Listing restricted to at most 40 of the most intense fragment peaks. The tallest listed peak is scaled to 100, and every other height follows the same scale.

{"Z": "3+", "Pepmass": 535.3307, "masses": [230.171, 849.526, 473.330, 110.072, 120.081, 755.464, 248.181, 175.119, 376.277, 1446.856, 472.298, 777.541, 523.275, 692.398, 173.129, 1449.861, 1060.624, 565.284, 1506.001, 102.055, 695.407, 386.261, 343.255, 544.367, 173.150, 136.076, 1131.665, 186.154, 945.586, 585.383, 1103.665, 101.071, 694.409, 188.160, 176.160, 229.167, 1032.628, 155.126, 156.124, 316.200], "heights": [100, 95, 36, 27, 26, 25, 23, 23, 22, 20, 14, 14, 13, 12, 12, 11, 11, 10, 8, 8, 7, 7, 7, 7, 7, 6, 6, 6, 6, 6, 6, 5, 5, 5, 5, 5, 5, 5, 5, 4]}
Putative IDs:
1) (tmt)-FK(tmt)DPNAPK(tmt), 0.98
Formula: C66[13C]12H125N14[15N]3O18
Explained intensity: 54%
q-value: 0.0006
Observed mass: 1602.970 Da
Order taken from the database: F1-D3, P4-N5
Peak assignments:
F immonium: 120.081
intact tag: 230.171
y1: 376.277
y2: 473.330
y3: 544.367
y5: 755.464
b3: 849.526
a5: 1032.628
b5: 1060.624
a6: 1103.665
b6: 1131.665

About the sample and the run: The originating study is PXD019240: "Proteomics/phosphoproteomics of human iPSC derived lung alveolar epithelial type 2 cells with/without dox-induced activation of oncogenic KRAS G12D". The material is from Homo sapiens. Recorded for this sample: strain: iPSC line with NKX2-1 GFP and SFTPC tdTomato reporters; material: iPSC-derived alveolar epithelial type 2 cells; genotype: doxycycline-inducible KRAS G12D in AAVS1; extract: whole proteome; tmt mix: doxycycline vs vehicle. Digestion: trypsin. Spectra from Q Exactive HF-X. Processing: isotope clusters collapsed and converted to charge 1; other peaks left as measured.